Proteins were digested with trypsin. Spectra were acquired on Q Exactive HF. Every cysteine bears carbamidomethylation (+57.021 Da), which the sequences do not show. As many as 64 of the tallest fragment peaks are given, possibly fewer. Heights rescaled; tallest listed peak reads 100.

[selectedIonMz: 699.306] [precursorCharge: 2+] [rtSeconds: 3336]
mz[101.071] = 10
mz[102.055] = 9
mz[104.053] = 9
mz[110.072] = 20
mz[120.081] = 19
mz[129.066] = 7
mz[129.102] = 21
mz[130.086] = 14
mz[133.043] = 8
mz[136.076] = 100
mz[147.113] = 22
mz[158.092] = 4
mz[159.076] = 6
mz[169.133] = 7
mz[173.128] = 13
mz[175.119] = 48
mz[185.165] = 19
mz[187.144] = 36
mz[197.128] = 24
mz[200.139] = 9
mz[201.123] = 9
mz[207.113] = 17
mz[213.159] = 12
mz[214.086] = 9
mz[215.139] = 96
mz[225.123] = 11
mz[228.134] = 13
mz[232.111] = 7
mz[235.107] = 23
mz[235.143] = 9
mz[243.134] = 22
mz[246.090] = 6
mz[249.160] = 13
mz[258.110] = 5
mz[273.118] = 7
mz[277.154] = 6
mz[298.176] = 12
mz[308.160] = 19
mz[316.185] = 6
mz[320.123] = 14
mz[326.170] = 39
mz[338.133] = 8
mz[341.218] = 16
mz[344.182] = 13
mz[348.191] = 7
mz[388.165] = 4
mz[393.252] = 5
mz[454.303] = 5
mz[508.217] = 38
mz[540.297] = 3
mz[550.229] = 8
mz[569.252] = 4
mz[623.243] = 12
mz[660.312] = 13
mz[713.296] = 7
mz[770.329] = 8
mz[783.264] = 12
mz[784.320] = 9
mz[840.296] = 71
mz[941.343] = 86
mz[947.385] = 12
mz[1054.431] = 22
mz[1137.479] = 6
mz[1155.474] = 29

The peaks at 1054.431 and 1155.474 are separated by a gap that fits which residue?
The gap is 101.043, which matches threonine (T), residue mass 101.048.

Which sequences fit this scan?
EITLTGCDSMDR
Assignment confidence: confident, 99%

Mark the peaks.
mz,ion
175.12,y1
508.22,y4
623.24,y5
840.30,y7
941.34,y8
1054.43,y9
1155.47,y10
243.13,b2
344.18,b3
158.09,y1-NH3
273.12,y2-NH3
225.12,b2-H2O
326.17,b3-H2O
540.30,b5-H2O
102.06,a1
215.14,a2
316.19,a3
159.08,TG internal
104.05,immonium M
133.04,immonium C(cam)

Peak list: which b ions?
b2 and b3.

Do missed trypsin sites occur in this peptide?
No site was missed.

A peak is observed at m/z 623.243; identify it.
Peak m/z 623.243 -> y5: the last 5 residues (DSMDR), charge 1+.